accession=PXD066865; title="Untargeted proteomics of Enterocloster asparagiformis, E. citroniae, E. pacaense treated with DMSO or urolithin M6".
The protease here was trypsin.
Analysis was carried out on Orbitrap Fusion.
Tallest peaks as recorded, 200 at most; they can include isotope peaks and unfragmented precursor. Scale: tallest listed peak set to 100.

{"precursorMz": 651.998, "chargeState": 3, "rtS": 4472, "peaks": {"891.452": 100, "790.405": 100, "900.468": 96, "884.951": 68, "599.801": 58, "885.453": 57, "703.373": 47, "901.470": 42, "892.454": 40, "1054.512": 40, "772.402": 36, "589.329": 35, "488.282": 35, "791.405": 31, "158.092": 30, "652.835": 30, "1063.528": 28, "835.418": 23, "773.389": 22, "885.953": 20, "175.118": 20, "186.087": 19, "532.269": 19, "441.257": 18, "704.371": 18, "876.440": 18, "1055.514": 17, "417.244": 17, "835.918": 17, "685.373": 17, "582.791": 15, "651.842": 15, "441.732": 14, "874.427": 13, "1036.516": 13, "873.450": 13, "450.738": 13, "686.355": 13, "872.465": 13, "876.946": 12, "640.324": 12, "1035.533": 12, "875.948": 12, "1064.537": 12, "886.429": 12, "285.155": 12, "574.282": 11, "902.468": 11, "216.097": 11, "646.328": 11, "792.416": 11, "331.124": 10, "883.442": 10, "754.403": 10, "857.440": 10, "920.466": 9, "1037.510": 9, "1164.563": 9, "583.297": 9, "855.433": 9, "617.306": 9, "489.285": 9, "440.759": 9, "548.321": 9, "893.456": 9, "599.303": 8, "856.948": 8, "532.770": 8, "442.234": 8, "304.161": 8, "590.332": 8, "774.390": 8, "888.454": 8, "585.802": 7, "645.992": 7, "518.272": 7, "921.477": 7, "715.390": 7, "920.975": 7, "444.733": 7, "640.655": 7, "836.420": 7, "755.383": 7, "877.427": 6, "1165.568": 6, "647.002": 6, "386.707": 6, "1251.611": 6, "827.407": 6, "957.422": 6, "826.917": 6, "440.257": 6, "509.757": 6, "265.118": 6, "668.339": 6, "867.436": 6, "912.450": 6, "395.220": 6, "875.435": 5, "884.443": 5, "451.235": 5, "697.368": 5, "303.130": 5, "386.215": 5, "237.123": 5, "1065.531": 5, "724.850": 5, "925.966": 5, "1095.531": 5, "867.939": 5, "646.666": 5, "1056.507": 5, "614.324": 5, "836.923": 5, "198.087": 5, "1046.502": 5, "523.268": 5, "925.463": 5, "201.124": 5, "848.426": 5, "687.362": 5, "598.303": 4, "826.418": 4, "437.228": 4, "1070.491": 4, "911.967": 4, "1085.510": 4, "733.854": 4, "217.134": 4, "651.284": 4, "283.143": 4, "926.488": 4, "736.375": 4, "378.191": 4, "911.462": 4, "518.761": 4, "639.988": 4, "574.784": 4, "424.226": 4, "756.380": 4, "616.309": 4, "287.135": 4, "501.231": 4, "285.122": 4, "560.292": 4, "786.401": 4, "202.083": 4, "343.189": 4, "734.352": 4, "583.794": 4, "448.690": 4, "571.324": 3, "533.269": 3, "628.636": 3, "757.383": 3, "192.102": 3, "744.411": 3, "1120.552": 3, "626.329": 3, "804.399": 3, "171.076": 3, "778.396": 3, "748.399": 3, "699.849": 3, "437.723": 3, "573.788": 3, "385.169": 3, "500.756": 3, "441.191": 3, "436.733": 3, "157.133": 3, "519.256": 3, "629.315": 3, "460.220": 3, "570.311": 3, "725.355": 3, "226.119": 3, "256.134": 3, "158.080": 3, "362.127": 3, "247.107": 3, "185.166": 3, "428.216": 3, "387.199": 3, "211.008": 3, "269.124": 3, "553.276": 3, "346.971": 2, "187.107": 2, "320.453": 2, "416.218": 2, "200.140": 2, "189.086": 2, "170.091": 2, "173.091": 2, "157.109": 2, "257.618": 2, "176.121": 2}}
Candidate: NAVRPFSQYTSNTAIER (confidence 99%)
Modified residues: none | Formula: C84H132N26O28 | Intensity explained: 71% | Backbone bonds with an ion: 15 of 16 | From protein: Glycosyltransferase, group 2 family protein (CLOSTASPAR_01046, C0CVP3) | Organism: [Clostridium] asparagiforme | Residues the ladder does not order: P5-F6
Annotation: y1-H2O+ 157.11 | a2+ 158.09 | internal TS-H2O 171.08 | internal TA 173.09 | y1+ 175.12 | y1+ iso1 176.12 | b2+ 186.09 | internal TS 189.09 | internal SQ-H2O 198.09 | internal SN 202.08 | internal SQ 216.10 | internal YT-CO 237.12 | internal YT-H2O 247.11 | internal YT 265.12 | b3+ 285.16 | y2-NH3+ 287.14 | internal TSN 303.13 | y2+ 304.16 | b6++ 343.19 | b7-NH3++ 378.19 | b7++ 386.71 | y3+ 417.24 | b4-NH3+ 424.23 | y8-H2O++ 437.23 | b4+ 441.26 | b8-H2O++ 441.73 | b8-H2O++ iso1 442.23 | b8++ 450.74 | b8++ iso1 451.24 | internal PFSQ 460.22 | y4+ 488.28 | y4+ iso1 489.29 | y9-H2O++ 518.76 | b9-H2O++ 523.27 | b9++ 532.27 | b9++ iso1 532.77 | b9++ iso2 533.27 | y5-H2O+ 571.32 | b10-H2O++ 573.79 | b10-NH3++ 574.28 | b10-NH3++ iso1 574.78 | b10++ 582.79 | b10++ iso1 583.30 | b10++ iso2 583.79 | y5+ 589.33 | y5+ iso1 590.33 | b11-H2O++ 617.31 | prec-H2O+++ 645.99 | prec-H2O+++ iso1 646.33 | prec-H2O+++ iso2 646.67 | prec-H2O+++ iso3 647.00 | b6+ 685.37 | y6+ 703.37 | y6+ iso1 704.37 | b13-H2O++ 724.85 | b13-H2O++ iso1 725.36 | b13++ 733.85 | b13++ iso1 734.35 | a7+ 744.41 | b7-H2O+ 754.40 | b7-NH3+ 755.38 | b7-NH3+ iso1 756.38 | b7-NH3+ iso2 757.38 | b7+ 772.40 | y7+ 790.41 | y7+ iso1 791.41 | y7+ iso2 792.42 | y14-H2O++ 826.42 | y14-H2O++ iso1 826.92 | y14++ 835.42 | y14++ iso1 835.92 | y14++ iso2 836.42 | y14++ iso3 836.92 | y8-NH3+ 874.43 | y8-NH3+ iso1 875.44 | y15-H2O++ 875.95 | y15-NH3++ 876.44 | y15-NH3++ iso1 876.95 | b8-NH3+ 883.44 | b8-NH3+ iso1 884.44 | y15++ 884.95 | y15++ iso1 885.45 | y15++ iso2 885.95 | y8+ 891.45 | y8+ iso1 892.45 | y8+ iso2 893.46 | b8+ 900.47 | b8+ iso1 901.47 | b8+ iso2 902.47 | y16-H2O++ 911.46 | y16-H2O++ iso1 911.97 | y16++ 920.47 | y16++ iso1 920.98 | y16++ iso2 921.48 | a9+ 1035.53 | b9-NH3+ 1046.50 | y9+ 1054.51 | y9+ iso1 1055.51 | b9+ 1063.53 | b9+ iso1 1064.54 | b9+ iso2 1065.53 | b11+ 1251.61